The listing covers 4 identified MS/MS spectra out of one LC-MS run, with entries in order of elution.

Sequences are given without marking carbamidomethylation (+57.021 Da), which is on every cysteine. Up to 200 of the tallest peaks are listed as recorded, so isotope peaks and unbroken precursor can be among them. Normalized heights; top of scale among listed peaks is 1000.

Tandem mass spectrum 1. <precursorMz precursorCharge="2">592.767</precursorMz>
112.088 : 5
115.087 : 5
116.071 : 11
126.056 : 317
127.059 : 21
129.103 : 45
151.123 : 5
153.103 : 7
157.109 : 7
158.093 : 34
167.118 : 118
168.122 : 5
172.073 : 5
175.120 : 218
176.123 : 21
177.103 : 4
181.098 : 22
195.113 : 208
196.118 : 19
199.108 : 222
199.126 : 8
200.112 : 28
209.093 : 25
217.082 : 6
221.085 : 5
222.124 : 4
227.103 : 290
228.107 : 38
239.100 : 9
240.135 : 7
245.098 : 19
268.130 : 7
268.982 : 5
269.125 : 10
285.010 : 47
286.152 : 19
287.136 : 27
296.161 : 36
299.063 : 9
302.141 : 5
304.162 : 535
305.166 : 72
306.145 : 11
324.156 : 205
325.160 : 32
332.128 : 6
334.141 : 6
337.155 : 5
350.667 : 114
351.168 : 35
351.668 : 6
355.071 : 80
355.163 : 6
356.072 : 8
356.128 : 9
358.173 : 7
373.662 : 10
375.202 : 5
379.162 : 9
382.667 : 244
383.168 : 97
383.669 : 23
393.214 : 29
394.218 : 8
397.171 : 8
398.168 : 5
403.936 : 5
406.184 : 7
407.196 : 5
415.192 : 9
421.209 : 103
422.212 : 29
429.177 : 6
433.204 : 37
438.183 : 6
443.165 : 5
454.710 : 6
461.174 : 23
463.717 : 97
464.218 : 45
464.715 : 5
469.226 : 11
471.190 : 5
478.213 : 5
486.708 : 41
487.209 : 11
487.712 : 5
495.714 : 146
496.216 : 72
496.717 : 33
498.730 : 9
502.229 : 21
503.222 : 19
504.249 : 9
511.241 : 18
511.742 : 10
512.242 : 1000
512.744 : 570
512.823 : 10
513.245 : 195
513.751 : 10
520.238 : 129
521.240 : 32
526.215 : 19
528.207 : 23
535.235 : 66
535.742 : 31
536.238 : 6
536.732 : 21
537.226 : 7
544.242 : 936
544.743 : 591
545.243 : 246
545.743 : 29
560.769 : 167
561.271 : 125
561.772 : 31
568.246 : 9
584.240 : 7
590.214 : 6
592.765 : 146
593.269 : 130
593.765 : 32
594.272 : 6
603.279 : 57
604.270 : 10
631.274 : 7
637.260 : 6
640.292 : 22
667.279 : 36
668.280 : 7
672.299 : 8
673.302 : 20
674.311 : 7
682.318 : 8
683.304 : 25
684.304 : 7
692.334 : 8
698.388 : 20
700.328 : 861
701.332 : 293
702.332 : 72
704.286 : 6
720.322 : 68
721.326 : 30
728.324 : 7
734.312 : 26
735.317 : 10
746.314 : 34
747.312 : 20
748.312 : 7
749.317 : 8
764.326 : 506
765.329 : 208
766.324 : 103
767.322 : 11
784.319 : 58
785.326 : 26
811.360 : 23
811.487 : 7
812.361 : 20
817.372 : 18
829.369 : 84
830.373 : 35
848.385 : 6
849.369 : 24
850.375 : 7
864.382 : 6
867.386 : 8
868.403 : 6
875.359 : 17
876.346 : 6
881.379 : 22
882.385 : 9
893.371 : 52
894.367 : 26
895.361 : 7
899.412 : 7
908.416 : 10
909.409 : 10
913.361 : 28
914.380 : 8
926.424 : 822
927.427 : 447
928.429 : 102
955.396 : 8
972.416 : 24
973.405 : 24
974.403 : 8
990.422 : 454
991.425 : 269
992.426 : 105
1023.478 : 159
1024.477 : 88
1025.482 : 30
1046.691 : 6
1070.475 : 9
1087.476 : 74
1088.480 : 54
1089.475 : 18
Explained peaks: Imm-R-NH3 at 112.088; y_1-H2O at 157.109; y_1-NH3 at 158.093; a_2 at 167.118; a_2 isotope at 168.122; y_1 at 175.120; y_1 isotope at 176.123; b_2-H2O at 177.103; b_2 at 195.113; b_2 isotope at 196.118; internal PE-CO at 199.108; internal PE-CO isotope at 200.112; internal PE-H2O at 209.093; internal SE at 217.082; internal PE at 227.103; internal PE isotope at 228.107; internal PM[+15.9949] at 245.098; y_2-H2O at 286.152; y_2-NH3 at 287.136; y_5-CH4SO++ at 302.141; y_2 at 304.162; y_2 isotope at 305.166; internal PPE-H2O at 306.145; internal PPE at 324.156; internal PPE isotope at 325.160; internal PM[+15.9949]S at 332.128; y_5++ at 334.141; y_6-CH4SO++ at 350.667; y_6-CH4SO++ isotope at 351.168; y_6-CH4SO++ 2nd isotope at 351.668; y_6-H2O++ at 373.662; y_6++ at 382.667; y_6++ isotope at 383.168; y_6++ 2nd isotope at 383.669; a_4 at 393.214; a_4 isotope at 394.218; y_3-H2O at 415.192; b_4 at 421.209; b_4 isotope at 422.212; y_3 at 433.204; y_7-H2O++ at 438.183; internal EPM[+15.9949]S at 461.174; y_8-CH4SO++ at 463.717; y_8-CH4SO++ isotope at 464.218; y_8-CH4SO++ 2nd isotope at 464.715; internal PEPM[+15.9949] at 471.190; y_8-H2O++ at 486.708; y_8-H2O++ isotope at 487.209; y_8-H2O++ 2nd isotope at 487.712; y_8++ at 495.714; y_8++ isotope at 496.216; y_8++ 2nd isotope at 496.717; y_4-H2O at 502.229; y_9-CH4SO++ at 512.242; y_9-CH4SO++ isotope at 512.744; y_9-CH4SO++ 2nd isotope at 513.245; y_9-CH4SO++ 3rd isotope at 513.751; y_4 at 520.238; y_4 isotope at 521.240; y_9-H2O++ at 535.235; y_9-H2O++ isotope at 535.742; y_9++ at 544.242; y_9++ isotope at 544.743; y_9++ 2nd isotope at 545.243; y_9++ 3rd isotope at 545.743; parent-CH4SO++ at 560.769; parent-CH4SO++ isotope at 561.271; parent-CH4SO++ 2nd isotope at 561.772; internal PPEPM[+15.9949] at 568.246; internal PM[+15.9949]SEE at 590.214; parent++ at 592.765; parent++ isotope at 593.269; y_5-CH4SO at 603.279; y_5 at 667.279; y_5 isotope at 668.280; y_6-CH4SO at 700.328; y_6-CH4SO isotope at 701.332; y_6-CH4SO 2nd isotope at 702.332; y_6-H2O at 746.314; y_6-H2O isotope at 747.312; y_6-H2O 2nd isotope at 748.312; y_6 at 764.326; y_6 isotope at 765.329; b_8-CH4SO at 817.372; y_7-CH4SO at 829.369; y_7-CH4SO isotope at 830.373; y_7-H2O at 875.359; y_7-NH3 at 876.346; b_8 at 881.379; b_8 isotope at 882.385; y_7 at 893.371; y_7 isotope at 894.367; y_8-CH4SO at 926.424; y_8-CH4SO isotope at 927.427; y_8-CH4SO 2nd isotope at 928.429; y_8-H2O at 972.416; y_8 at 990.422; y_8 isotope at 991.425; y_8 2nd isotope at 992.426; y_9-CH4SO at 1023.478; y_9-CH4SO isotope at 1024.477; y_9-CH4SO 2nd isotope at 1025.482; y_9 at 1087.476; y_9 isotope at 1088.480; y_9 2nd isotope at 1089.475
Likeliest peptide: PPPEPM[+15.9949]SEER (secure, 99%)

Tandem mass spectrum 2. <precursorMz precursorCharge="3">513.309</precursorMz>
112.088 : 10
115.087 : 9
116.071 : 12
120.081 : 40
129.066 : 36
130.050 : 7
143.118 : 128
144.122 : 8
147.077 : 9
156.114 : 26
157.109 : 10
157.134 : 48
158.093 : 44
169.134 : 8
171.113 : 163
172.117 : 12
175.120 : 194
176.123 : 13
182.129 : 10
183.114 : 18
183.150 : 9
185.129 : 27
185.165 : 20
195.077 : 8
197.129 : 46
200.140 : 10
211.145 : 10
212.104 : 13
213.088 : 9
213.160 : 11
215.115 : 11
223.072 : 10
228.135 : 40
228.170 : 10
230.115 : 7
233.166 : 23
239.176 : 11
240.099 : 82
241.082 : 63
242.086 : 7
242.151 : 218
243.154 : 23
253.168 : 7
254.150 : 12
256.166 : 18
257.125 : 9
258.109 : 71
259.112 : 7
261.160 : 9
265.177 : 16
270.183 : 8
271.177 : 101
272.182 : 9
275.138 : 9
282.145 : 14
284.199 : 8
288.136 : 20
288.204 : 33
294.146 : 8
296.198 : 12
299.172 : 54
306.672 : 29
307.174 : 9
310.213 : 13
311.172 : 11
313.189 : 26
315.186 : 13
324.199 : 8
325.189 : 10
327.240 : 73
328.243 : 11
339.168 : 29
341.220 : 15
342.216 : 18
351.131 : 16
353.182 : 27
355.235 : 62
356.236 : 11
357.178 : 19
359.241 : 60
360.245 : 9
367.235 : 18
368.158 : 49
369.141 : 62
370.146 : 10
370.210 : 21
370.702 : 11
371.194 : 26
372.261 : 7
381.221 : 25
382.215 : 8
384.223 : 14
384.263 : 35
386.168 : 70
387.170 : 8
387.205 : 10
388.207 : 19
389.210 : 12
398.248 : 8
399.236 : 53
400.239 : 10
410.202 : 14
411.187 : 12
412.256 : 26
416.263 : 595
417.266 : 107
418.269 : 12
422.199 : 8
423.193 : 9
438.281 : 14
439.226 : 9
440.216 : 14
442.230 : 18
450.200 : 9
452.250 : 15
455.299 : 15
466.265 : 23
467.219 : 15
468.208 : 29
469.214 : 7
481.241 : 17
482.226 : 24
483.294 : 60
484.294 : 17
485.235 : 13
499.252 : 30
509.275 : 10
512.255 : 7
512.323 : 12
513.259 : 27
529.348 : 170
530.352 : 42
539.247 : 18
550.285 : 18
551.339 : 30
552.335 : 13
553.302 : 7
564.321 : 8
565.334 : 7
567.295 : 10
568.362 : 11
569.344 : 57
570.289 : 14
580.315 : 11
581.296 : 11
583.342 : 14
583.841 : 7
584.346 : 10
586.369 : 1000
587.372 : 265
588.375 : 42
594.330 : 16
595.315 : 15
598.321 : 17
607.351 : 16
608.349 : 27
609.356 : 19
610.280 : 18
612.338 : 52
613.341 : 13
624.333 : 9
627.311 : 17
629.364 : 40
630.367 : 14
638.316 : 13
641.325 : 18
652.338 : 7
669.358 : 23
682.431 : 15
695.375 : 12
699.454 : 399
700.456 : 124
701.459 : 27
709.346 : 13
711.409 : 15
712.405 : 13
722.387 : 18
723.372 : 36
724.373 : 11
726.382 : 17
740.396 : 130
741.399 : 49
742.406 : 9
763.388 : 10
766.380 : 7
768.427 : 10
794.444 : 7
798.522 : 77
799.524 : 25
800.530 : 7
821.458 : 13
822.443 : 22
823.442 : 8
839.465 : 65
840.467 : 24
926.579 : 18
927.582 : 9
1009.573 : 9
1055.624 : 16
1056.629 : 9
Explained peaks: Imm-R-NH3 at 112.088; internal GA at 129.066; a_2 at 143.118; a_2 isotope at 144.122; y_1-H2O at 157.109; internal AI-CO at 157.134; y_1-NH3 at 158.093; b_2 at 171.113; b_2 isotope at 172.117; y_1 at 175.120; y_1 isotope at 176.123; internal AI at 185.129; internal VL-CO at 185.165; internal QV-CO at 200.140; internal VL at 213.160; internal QV at 228.135; internal QE-CO at 230.115; internal QE-H2O at 240.099; b_3 at 242.151; b_3 isotope at 243.154; internal AAI at 256.166; internal QE at 258.109; internal QE isotope at 259.112; y_5++ at 265.177; internal VLG at 270.183; y_2-NH3 at 271.177; y_2-NH3 isotope at 272.182; internal LGL at 284.199; y_2 at 288.204; internal GLGA at 299.172; internal AIQ at 313.189; a_4 at 327.240; a_4 isotope at 328.243; internal EQV-H2O at 339.168; internal QVL at 341.220; y_3-NH3 at 342.216; internal IQE-H2O at 353.182; b_4 at 355.235; b_4 isotope at 356.236; internal EQV at 357.178; y_3 at 359.241; y_3 isotope at 360.245; internal QEQ-H2O at 368.158; internal IQE at 371.194; internal AAIQ at 384.223; internal QEQ at 386.168; internal QEQ isotope at 387.170; y_4-NH3 at 399.236; y_4-NH3 isotope at 400.239; y_4 at 416.263; y_4 isotope at 417.266; y_4 2nd isotope at 418.269; internal AIQE at 442.230; a_5 at 455.299; b_5-NH3 at 466.265; b_5 at 483.294; b_5 isotope at 484.294; internal QEQV at 485.235; internal IQEQ at 499.252; y_5 at 529.348; y_5 isotope at 530.352; y_6-NH3 at 569.344; y_11-H2O++ at 583.342; y_11-H2O++ isotope at 583.841; a_6 at 584.346; y_6 at 586.369; y_6 isotope at 587.372; y_6 2nd isotope at 588.375; b_6-H2O at 594.330; b_6-NH3 at 595.315; b_6 at 612.338; b_6 isotope at 613.341; y_7-NH3 at 682.431; y_7 at 699.454; y_7 isotope at 700.456; y_7 2nd isotope at 701.459; y_14-NH3++ at 711.409; a_7 at 712.405; b_7-H2O at 722.387; b_7-NH3 at 723.372; b_7-NH3 isotope at 724.373; b_7 at 740.396; b_7 isotope at 741.399; b_7 2nd isotope at 742.406; y_8 at 798.522; y_8 isotope at 799.524; y_8 2nd isotope at 800.530; b_8-H2O at 821.458; b_8-NH3 at 822.443; b_8-NH3 isotope at 823.442; b_8 at 839.465; b_8 isotope at 840.467; y_9 at 926.579; y_9 isotope at 927.582; b_10 at 1009.573; y_10 at 1055.624; y_10 isotope at 1056.629
Likeliest peptide: VAAIQEQVLGLGALR (secure, 99%)

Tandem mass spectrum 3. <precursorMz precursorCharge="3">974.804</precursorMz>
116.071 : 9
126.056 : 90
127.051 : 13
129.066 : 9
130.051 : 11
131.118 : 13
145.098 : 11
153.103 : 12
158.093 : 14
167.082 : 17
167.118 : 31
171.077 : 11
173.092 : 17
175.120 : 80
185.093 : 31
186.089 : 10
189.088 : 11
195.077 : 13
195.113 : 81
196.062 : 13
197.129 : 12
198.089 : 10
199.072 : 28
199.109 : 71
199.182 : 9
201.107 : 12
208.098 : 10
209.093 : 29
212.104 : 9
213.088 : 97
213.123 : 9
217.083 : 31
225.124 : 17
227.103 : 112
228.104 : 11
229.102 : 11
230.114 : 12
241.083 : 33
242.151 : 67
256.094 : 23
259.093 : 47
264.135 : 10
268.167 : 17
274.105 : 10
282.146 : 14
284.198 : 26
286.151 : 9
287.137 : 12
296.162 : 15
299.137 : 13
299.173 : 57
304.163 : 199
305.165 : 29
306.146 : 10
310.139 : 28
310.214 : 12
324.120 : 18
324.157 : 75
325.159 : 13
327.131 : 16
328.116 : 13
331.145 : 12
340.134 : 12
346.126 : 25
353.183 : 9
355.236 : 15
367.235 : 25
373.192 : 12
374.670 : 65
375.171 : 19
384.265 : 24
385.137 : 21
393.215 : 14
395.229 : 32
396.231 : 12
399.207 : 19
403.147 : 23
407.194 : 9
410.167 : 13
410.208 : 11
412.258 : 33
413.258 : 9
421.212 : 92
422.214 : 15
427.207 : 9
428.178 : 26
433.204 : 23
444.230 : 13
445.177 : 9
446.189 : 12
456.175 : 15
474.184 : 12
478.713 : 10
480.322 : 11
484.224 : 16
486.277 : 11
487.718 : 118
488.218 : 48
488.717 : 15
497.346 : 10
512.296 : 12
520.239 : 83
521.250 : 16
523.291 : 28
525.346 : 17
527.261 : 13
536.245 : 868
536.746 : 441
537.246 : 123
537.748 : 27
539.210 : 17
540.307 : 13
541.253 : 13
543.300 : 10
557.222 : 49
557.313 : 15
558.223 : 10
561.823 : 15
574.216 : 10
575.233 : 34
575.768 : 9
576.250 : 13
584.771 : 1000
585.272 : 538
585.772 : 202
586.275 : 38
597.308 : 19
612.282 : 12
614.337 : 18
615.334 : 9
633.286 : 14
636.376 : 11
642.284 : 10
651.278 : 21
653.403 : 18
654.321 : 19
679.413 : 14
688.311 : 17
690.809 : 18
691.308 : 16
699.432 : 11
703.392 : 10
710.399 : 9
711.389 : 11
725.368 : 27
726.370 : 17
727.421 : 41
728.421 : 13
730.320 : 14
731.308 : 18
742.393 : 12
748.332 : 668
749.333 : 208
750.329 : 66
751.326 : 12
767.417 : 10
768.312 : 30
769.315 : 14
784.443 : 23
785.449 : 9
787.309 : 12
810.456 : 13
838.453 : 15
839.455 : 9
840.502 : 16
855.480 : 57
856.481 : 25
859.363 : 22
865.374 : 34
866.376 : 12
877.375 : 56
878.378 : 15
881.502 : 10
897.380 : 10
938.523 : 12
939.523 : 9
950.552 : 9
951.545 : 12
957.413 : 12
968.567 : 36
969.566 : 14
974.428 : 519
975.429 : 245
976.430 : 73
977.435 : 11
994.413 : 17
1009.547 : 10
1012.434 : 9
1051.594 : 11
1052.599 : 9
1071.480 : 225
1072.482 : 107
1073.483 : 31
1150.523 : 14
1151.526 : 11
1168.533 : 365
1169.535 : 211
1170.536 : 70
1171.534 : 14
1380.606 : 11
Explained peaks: internal AG at 129.066; internal TA-CO at 145.098; y_1-NH3 at 158.093; internal PP-CO at 167.118; internal TA at 173.092; y_1 at 175.120; internal PD-CO at 185.093; internal QG at 186.089; internal SE-CO at 189.088; internal PP at 195.113; internal SE-H2O at 199.072; internal EP-CO at 199.109; internal PM-CO at 201.107; y_3-H2O++ at 208.098; internal EP-H2O at 209.093; internal TAG-H2O at 212.104; internal PD at 213.088; internal SE at 217.083; b_2-NH3 at 225.124; internal EP at 227.103; internal EP isotope at 228.104; internal PM at 229.102; internal TAG at 230.114; internal EE-H2O at 241.083; b_2 at 242.151; internal GSE-H2O at 256.094; internal EE at 259.093; internal GSE at 274.105; b_3-NH3 at 282.146; internal GLL at 284.198; y_2-H2O at 286.151; y_2-NH3 at 287.137; b_3 at 299.173; y_2 at 304.163; y_2 isotope at 305.165; internal PPE-H2O at 306.146; internal PDP at 310.139; internal PPE at 324.157; internal PPE isotope at 325.159; internal SEE-H2O at 328.116; internal QMA at 331.145; internal SEE at 346.126; internal LLQ at 355.236; internal LQM at 373.192; y_6++ at 374.670; y_6++ isotope at 375.171; a_4 at 384.265; b_4-NH3 at 395.229; b_4-NH3 isotope at 396.231; internal GSEE at 403.147; internal PDPP at 407.194; b_4 at 412.258; b_4 isotope at 413.258; internal PPPE at 421.212; internal PPPE isotope at 422.214; y_3 at 433.204; internal LQMA at 444.230; internal EPMS at 445.177; y_8-H2O++ at 478.713; internal LLQM at 486.277; y_8++ at 487.718; y_8++ isotope at 488.218; y_8++ 2nd isotope at 488.717; a_5 at 497.346; y_4 at 520.239; b_5 at 525.346; y_9++ at 536.245; y_9++ isotope at 536.746; y_9++ 2nd isotope at 537.246; y_9++ 3rd isotope at 537.748; internal PMSEE at 574.216; y_10-H2O++ at 575.768; y_10++ at 584.771; y_10++ isotope at 585.272; y_10++ 2nd isotope at 585.772; y_10++ 3rd isotope at 586.275; internal PDPPPE at 633.286; b_6-NH3 at 636.376; y_11++ at 642.284; y_5 at 651.278; b_6 at 653.403; y_12++ at 690.809; y_12++ isotope at 691.308; y_6-H2O at 730.320; y_6-NH3 at 731.308; y_6 at 748.332; y_6 isotope at 749.333; b_7-NH3 at 767.417; b_7 at 784.443; b_7 isotope at 785.449; b_8-NH3 at 838.453; b_8-NH3 isotope at 839.455; b_8 at 855.480; b_8 isotope at 856.481; y_7-H2O at 859.363; y_7 at 877.375; y_7 isotope at 878.378; b_9-H2O at 950.552; b_9-NH3 at 951.545; b_9 at 968.567; b_9 isotope at 969.566; b_10-H2O at 1051.594; b_10-H2O isotope at 1052.599; y_9 at 1071.480; y_9 isotope at 1072.482; y_9 2nd isotope at 1073.483; y_10-H2O at 1150.523; y_10-H2O isotope at 1151.526; y_10 at 1168.533; y_10 isotope at 1169.535; y_10 2nd isotope at 1170.536; y_10 3rd isotope at 1171.534; y_12 at 1380.606
Likeliest peptide: LQGLLQMAITAGSEEPDPPPEPMSEER (secure, 99%)

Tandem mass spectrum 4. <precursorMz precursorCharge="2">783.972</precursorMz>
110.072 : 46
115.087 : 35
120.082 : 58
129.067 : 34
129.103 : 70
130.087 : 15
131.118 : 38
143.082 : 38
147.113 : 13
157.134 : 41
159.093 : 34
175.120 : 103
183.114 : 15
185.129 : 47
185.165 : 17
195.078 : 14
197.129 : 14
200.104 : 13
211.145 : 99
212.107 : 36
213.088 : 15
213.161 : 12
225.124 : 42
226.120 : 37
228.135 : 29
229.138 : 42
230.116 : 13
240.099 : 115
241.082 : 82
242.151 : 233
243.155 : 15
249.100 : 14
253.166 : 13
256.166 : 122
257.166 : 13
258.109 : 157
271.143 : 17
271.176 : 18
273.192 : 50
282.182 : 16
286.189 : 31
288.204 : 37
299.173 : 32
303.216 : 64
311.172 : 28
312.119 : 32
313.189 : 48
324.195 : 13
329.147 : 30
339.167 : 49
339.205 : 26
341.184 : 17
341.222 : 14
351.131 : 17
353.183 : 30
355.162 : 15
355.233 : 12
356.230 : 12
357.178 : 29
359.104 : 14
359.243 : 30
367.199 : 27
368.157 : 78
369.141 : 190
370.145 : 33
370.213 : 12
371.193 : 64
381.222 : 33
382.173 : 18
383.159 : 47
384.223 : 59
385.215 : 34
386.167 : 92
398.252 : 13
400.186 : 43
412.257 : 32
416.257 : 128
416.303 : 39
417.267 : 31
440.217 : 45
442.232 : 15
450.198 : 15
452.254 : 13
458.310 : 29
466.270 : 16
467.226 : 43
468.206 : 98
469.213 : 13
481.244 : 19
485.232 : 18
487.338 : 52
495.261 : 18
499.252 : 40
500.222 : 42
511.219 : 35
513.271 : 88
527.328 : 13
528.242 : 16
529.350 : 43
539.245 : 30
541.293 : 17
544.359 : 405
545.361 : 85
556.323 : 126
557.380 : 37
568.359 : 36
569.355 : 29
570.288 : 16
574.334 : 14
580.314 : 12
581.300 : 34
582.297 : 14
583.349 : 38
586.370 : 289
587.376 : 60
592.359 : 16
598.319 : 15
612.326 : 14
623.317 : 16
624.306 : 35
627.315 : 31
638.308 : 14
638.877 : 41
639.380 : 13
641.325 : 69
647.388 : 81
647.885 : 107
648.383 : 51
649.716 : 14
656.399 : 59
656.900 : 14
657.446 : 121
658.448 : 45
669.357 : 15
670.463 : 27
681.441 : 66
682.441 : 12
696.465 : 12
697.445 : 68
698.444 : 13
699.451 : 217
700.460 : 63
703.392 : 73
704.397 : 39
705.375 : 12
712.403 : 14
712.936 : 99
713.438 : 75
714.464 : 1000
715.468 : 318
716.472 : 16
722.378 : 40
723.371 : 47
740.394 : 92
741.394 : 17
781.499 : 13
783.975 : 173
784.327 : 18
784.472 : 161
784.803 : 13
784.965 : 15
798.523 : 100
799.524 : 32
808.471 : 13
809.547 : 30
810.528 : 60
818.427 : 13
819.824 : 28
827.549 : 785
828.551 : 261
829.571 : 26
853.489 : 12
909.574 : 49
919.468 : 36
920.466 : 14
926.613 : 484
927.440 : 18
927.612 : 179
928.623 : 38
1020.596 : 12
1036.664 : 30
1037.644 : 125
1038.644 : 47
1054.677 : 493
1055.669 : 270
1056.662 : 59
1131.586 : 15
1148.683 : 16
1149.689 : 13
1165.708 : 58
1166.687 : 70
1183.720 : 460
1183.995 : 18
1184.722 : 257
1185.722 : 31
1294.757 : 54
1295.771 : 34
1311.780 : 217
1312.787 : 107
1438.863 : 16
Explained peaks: a_2 at 115.087; internal GA at 129.067; y_1-H2O at 129.103; y_1-NH3 at 130.087; b_2 at 143.082; y_1 at 147.113; internal AI-CO at 157.134; internal AI at 185.129; internal VL-CO at 185.165; internal VL at 213.161; internal QV at 228.135; internal QE-CO at 230.116; internal QE-H2O at 240.099; internal IQ at 242.151; internal IQ isotope at 243.155; b_3 at 256.166; internal QE at 258.109; y_2-NH3 at 286.189; internal GLGA at 299.173; y_2 at 303.216; internal AIQ at 313.189; internal EQV-H2O at 339.167; internal QVL at 341.222; internal IQE-H2O at 353.183; internal LGAL at 355.233; a_4 at 356.230; internal EQV at 357.178; b_4-NH3 at 367.199; internal QEQ-H2O at 368.157; internal IQE at 371.193; b_4 at 384.223; internal QEQ at 386.167; internal GALR at 398.252; y_3 at 416.303; internal AIQE at 442.232; y_4 at 487.338; b_5-H2O at 495.261; internal IQEQ at 499.252; b_5 at 513.271; y_5-NH3 at 527.328; y_5 at 544.359; y_5 isotope at 545.361; y_11++ at 592.359; b_6-H2O at 623.317; b_6-NH3 at 624.306; b_6 at 641.325; y_12-H2O++ at 647.388; y_12-NH3++ at 647.885; y_12-NH3++ isotope at 648.383; y_12++ at 656.399; y_12++ isotope at 656.900; y_6 at 657.446; y_6 isotope at 658.448; y_7-NH3 at 697.445; y_7-NH3 isotope at 698.444; a_7 at 712.403; y_13++ at 712.936; y_13++ isotope at 713.438; y_7 at 714.464; y_7 isotope at 715.468; y_7 2nd isotope at 716.472; b_7-H2O at 722.378; b_7-NH3 at 723.371; b_7 at 740.394; b_7 isotope at 741.394; parent++ at 783.975; parent++ isotope at 784.472; y_8-NH3 at 810.528; y_8 at 827.549; y_8 isotope at 828.551; b_8 at 853.489; y_9 at 926.613; y_9 isotope at 927.612; y_9 2nd isotope at 928.623; y_10-NH3 at 1037.644; y_10-NH3 isotope at 1038.644; y_10 at 1054.677; y_11-H2O at 1165.708; y_11-NH3 at 1166.687; y_11 at 1183.720; y_11 isotope at 1184.722; y_11 2nd isotope at 1185.722; y_12-NH3 at 1294.757; y_12-NH3 isotope at 1295.771; y_12 at 1311.780; y_12 isotope at 1312.787
Likeliest peptide: AAIQEQVLGLGALRK (secure, 99%)

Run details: Organism(s): Homo sapiens. Fragmentation used: HCD.